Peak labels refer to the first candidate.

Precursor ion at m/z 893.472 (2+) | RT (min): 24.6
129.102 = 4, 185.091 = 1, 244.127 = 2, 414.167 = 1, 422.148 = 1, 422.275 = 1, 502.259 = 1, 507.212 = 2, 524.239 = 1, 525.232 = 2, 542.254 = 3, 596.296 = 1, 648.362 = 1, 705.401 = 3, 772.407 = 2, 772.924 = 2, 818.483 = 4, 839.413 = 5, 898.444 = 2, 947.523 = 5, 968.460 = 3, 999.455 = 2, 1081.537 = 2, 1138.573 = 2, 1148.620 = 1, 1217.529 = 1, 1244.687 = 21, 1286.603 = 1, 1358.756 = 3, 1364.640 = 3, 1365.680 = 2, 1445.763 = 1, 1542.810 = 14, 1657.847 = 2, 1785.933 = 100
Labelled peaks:
* 422.275 = y3 +FKK
* 648.362 = y5 +PE
* 705.401 = y6 +G
* 818.483 = y7 +L
* 947.523 = y8 +E
* 1244.687 = y11 +PSI
* 1358.756 = y12 +N
* 1445.763 = y13 +S
* 1542.810 = y14 +P
* 1657.847 = y15 +D
* 244.127 = b2 +KD
* 542.254 = b5 +PSN
* 839.413 = b8 +PSI
* 968.460 = b9 +E
* 1081.537 = b10 +L
* 1138.573 = b11 +G
* 129.102 = y1-H2O
* 524.239 = b5-H2O
* 525.232 = b5-NH3
* 1785.933 = precursor
Assignment: KDPSNPSIELGPEFKK (99%)
Modifications: none | Chemical formula: C80H128N20O26 | Monoisotopic mass: 1784.9309 Da | Intensity explained: 88% | Bonds covered: 10 of 15 | Precursor neutral mass: 1784.929 Da | Order taken from the database: P6-I8, P12-E13, F14-K16

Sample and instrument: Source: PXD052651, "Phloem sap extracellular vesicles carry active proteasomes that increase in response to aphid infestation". The sample material stems from Cucumis melo var. momordica. The study characterises the proteome of extracellular vesicles isolated from melon phloem sap and asks how it changes in response to aphid infestation. Vesicle samples from aphid-infested and non-infested plants were analysed; each run holds two pooled samples, with two runs per condition. The sample: material: phloem sap extracellular vesicles. The digesting enzyme was trypsin. Instrument | TripleTOF 5600.